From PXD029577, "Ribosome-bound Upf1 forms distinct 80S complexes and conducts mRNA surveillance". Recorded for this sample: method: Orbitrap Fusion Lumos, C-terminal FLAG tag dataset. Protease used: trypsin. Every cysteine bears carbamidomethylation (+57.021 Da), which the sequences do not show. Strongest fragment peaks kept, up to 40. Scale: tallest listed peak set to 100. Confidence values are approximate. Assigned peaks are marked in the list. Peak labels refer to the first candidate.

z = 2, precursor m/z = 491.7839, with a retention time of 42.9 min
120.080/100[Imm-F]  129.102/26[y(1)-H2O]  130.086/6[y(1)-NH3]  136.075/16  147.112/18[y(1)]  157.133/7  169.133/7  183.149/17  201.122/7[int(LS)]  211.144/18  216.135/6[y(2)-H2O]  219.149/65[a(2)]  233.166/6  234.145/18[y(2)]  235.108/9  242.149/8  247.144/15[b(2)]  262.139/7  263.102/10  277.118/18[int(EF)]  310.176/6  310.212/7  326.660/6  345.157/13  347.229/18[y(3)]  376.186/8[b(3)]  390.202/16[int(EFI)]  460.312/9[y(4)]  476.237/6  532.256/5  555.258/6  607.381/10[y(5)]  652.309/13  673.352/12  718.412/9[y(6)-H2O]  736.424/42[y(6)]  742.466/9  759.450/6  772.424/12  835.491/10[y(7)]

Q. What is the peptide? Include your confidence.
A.
#1 FVEFILSK (high)

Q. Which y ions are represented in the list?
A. y1, y2, y3, y4, y5, y6 and y7.